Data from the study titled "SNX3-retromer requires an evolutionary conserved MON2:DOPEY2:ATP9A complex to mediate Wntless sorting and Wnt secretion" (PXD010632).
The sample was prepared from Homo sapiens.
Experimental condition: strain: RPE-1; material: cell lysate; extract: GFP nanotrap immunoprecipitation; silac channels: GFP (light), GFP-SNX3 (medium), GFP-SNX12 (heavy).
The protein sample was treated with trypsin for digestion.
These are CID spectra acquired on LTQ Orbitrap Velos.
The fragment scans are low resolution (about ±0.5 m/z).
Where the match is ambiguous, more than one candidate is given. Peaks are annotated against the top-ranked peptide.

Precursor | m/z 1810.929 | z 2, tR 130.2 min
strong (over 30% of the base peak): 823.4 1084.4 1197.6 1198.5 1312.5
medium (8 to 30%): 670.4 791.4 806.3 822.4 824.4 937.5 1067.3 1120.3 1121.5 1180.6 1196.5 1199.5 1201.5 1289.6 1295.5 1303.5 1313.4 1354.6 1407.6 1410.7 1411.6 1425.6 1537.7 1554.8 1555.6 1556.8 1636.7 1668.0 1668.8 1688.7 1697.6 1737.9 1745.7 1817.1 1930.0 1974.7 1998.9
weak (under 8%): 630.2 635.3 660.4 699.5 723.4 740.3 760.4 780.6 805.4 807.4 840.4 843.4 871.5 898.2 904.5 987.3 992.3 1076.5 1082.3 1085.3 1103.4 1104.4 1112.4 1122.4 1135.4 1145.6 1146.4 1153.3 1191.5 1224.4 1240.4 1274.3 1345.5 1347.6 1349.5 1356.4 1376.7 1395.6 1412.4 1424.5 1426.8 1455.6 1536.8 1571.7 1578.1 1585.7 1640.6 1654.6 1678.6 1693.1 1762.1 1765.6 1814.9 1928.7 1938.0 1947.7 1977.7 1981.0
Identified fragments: 823.4 (y_8); 937.5 (y_9); 1084.4 (y_10); 1197.6 (y_11); 1312.5 (y_12); 1425.6 (y_13); 1554.8 (y_14); 1668.0 (y_15); 1814.9 (y_16); 1585.7 (y_29++); 1697.6 (y_31++); 791.4 (b_7); 904.5 (b_8); 1120.3 (b_10); 1191.5 (b_11); 1354.6 (b_12); 1411.6 (b_13); 805.4 (y_8-H2O); 806.3 (y_8-NH3); 1180.6 (y_11-NH3); 1295.5 (y_12-NH3); 1536.8 (y_14-H2O); 1998.9 (y_18-NH3); 1103.4 (b_10-NH3); 1537.7 (y_14-NH3 or y_28++); 807.4 (y_8-NH3 13C); 824.4 (y_8 13C); 1085.3 (y_10 13C); 1104.4 (b_10-NH3 13C); 1121.5 (b_10 13C); 1198.5 (y_11 13C); 1313.4 (y_12 13C); 1412.4 (b_13 13C); 1555.6 (y_14 13C)
Putative IDs:
1. LNSK(+8.01)PQDLTDAYGPPSNFLEIDIFNPQTVGVGR(+10.01) [almost certain, 99%]
PTMs: a heavy SILAC label on K4 and a heavy SILAC label on R33 | Elemental formula: C149[13C]12H248N36[15N]6O52 | Theoretical neutral mass: 3619.8277 Da | Intensity explained: 56% | Bonds covered: 17 of 32 | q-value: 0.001 | Protein: Sorting nexin-12 (SNX12, Q9UMY4) | Protein's organism: Homo sapiens | Measured neutral mass: 3619.843 Da | Residues the ladder does not order: L1-N2, S3-K4, P5-D7, T9-D10, P14-N17, P26-R33